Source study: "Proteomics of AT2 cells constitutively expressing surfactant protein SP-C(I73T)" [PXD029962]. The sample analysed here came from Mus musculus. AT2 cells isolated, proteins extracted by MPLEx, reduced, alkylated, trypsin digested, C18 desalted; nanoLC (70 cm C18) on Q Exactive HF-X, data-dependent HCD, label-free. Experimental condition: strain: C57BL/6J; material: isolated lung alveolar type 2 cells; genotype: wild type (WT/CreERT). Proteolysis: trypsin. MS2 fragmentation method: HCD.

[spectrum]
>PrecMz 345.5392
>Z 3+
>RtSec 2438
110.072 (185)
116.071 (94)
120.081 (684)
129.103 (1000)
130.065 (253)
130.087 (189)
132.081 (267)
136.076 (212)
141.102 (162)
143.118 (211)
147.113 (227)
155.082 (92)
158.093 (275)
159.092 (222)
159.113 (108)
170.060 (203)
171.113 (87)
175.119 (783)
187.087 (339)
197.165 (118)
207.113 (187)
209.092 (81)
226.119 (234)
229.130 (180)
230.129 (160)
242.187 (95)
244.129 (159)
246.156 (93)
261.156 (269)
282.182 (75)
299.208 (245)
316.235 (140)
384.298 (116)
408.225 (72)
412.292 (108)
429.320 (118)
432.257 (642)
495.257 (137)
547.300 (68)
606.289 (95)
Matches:
  KLGIQSFNK, probability 99%
Chemical formula: C47H79N13O13 | Explained intensity: 40% | Backbone bonds with an ion: 7 of 8 | Species: Mus musculus | Measured neutral mass: 1033.596 Da
Peaks accounted for: {"120.081": "imm F", "129.103": "y1-H2O+", "130.087": "y1-NH3+", "141.102": "b3-H2O++", "147.113": "y1+", "242.187": "b2+", "244.129": "y2-NH3+", "261.156": "y2+", "282.182": "b3-NH3+", "299.208": "b3+", "384.298": "a4+", "408.225": "y3+", "412.292": "b4+", "495.257": "y4+", "606.289": "y5-NH3+"}